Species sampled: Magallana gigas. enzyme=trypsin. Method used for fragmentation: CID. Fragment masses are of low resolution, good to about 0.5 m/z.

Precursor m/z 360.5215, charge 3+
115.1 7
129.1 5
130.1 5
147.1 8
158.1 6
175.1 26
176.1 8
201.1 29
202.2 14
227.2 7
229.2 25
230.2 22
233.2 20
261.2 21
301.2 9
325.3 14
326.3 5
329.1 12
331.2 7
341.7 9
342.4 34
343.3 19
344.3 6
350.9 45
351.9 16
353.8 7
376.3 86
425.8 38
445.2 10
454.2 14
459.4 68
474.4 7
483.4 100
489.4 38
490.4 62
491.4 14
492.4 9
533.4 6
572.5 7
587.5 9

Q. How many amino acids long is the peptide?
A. Its length is 10 residues.

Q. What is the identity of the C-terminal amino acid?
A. Residue: arginine (R).

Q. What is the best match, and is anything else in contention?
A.
  GGDVGEVYKR (0.99)

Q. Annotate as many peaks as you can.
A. 115.1 [b2]; 158.1 [y1-17]; 175.1 [y1]; 329.1 [b4]; 341.7 [y9^3]; 376.3 [y6^2]; 425.8 [y7^2]; 474.4 [y8-18^2]; 483.4 [y8^2]

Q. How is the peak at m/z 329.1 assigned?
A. m/z: 329.1 | Ion: b4 | Description: the first 4 residues (GGDV), charge 1+

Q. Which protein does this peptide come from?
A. Arginine kinase (A0A8W8JJL1), residues 254 to 263; number of other genes with the same peptide: 7.

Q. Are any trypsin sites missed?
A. 1, namely after K9.